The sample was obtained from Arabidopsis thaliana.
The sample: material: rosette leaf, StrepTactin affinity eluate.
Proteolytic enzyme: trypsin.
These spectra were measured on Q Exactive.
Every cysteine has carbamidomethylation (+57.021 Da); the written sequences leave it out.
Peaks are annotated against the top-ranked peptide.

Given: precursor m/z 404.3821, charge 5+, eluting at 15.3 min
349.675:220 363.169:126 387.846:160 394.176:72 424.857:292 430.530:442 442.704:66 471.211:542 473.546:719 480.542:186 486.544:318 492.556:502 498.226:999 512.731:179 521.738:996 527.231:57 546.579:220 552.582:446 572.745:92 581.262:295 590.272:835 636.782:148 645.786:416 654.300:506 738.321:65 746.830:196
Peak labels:
349.675	y(5)^2
442.704	y(7)^2 +GE
471.211	y(8)^2 +G
521.738	y(9)^2 +T
590.272	y(10)^2 +H
654.300	y(11)^2 +Q
746.830	y(13)^2 +GQ
498.226	y(13)^3
552.582	y(14)^3 +Y
363.169	b(3) +AQY
486.544	b(13)^3
512.731	y(9)-H2O^2
581.262	y(10)-H2O^2
645.786	y(11)-NH3^2
738.321	y(13)-NH3^2
Rank 1: AQYYGQQHTGGEHDRDR
Confidence in the match: 90%
Other candidates: none close
Molecular formula: C83H120N30O30; Monoisotopic mass: 2016.8787 Da